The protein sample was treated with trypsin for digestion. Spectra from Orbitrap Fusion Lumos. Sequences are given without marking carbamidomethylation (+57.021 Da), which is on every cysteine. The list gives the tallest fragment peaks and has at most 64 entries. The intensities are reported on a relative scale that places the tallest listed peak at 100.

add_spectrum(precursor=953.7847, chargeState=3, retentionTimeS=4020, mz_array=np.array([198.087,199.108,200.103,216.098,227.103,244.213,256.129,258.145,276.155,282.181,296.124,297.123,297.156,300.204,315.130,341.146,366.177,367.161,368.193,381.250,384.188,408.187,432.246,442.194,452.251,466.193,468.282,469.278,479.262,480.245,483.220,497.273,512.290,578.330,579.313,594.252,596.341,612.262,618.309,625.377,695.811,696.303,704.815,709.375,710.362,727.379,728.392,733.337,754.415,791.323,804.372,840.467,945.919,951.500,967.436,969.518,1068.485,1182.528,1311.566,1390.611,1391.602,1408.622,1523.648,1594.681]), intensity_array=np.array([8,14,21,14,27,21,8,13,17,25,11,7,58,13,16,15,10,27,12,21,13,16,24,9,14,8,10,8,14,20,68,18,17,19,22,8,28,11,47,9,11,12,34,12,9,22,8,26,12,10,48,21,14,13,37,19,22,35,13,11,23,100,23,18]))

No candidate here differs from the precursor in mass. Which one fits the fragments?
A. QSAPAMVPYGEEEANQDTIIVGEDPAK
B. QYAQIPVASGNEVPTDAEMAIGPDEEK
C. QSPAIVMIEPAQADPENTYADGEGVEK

C
Totals of matched b and y ions: 3 for A, 1 for B and 20 for C.

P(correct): 0.99
Marked peaks:
- 198.087: b2-18
- 199.108: int. EP-28
- 200.103: int. AQ
- 216.098: b2
- 227.103: int. EP
- 256.129: int. SPA
- 258.145: y2-18
- 276.155: y2
- 282.181: int. PAI
- 296.124: b3-17
- 297.156: int. PAQ
- 315.130: int. QAD
- 341.146: int. PEN
- 366.177: b4-18
- 367.161: b4-17
- 368.193: int. PAQA
- 381.250: int. PAIV
- 384.188: b4
- 432.246: y4
- 442.194: int. PENT
- 469.278: a5
- 479.262: b5-18
- 480.245: b5-17
- 483.220: int. PAQAD
- 497.273: b5
- 512.290: int. PAIVM
- 578.330: b6-18
- 579.313: b6-17
- 596.341: b6
- 618.309: y6
- 625.377: int. PAIVMI
- 695.811: y13-18^2
- 696.303: y13-17^2
- 704.815: y13^2
- 709.375: b7-18
- 727.379: b7
- 733.337: y7
- 804.372: y8
- 840.467: b8
- 945.919: y18^2
- 951.500: b9-18
- 967.436: y9
- 1068.485: y10
- 1182.528: y11
- 1311.566: y12
- 1390.611: y13-18
- 1391.602: y13-17
- 1408.622: y13
- 1523.648: y14
- 1594.681: y15